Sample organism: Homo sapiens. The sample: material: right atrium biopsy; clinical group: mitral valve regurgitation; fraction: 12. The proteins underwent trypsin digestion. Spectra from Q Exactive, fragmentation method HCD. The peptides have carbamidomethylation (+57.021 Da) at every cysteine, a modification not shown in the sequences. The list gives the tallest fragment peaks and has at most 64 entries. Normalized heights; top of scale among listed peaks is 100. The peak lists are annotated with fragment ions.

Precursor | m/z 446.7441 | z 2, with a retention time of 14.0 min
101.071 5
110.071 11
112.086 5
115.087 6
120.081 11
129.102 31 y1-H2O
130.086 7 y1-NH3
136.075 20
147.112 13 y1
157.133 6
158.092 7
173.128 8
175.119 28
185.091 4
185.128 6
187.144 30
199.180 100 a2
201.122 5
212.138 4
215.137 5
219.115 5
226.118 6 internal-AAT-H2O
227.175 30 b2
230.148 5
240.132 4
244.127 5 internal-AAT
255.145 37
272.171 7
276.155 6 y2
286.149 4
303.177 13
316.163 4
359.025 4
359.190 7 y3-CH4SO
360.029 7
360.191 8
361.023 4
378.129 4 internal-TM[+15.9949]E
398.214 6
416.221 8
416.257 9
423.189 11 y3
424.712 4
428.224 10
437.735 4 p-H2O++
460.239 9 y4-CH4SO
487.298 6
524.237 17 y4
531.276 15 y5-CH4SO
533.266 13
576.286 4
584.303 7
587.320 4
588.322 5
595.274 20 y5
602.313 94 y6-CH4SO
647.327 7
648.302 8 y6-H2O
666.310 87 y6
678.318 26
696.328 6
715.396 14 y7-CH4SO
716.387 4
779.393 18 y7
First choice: LLAATM[+15.9949]EK (secure, 99%)
Modified residues: oxidation on M6
Elemental formula: C38H69N9O13S
Calculated mass: 891.4736 Da
Precursor mass error: +0.1 ppm
Matched intensity: 57%
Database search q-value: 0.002
Residues whose order the peaks leave open: none